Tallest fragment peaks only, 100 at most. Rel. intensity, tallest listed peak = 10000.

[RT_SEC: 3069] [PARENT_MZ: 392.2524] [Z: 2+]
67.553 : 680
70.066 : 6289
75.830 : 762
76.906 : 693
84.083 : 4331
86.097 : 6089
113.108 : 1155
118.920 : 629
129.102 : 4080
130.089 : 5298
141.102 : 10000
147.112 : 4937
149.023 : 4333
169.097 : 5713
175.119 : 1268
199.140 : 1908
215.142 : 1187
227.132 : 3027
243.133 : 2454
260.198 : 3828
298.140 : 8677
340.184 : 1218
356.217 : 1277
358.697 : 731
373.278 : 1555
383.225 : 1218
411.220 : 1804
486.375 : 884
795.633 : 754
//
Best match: [Delta:H(2)C(2)]-AAEIILK (prob. 90%)
Modifications: an acetaldehyde adduct on the N-terminus
Theoretical neutral mass: 782.4902 Da
Mass error: +0.1 ppm
Cleavages seen: 5 of 6
Source protein: Large ribosomal subunit protein uL22 (rplV, P61182)
Taxon: Streptococcus pneumoniae
Observed mass: 782.490 Da
Fragment assignments: 141.10 -> a2, 298.14 -> b3, 70.07 -> a1, 86.10 -> L/I immonium, 169.10 -> b2, 130.09 -> y1-NH3, 147.11 -> y1, 129.10 -> y1-H2O, 260.20 -> y2, 243.13 -> int(EI), 411.22 -> b4, 373.28 -> y3, 356.22 -> int(EII), 486.38 -> y4

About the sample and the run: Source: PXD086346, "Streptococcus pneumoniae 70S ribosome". This sample is of Streptococcus pneumoniae TIGR4 origin. Sample conditions: strain: TIGR4; material: purified 70S ribosome; extract: in-gel trypsin digest, three gel slices. The peptides result from digestion with trypsin. Mass spectrometer: Q Exactive HF.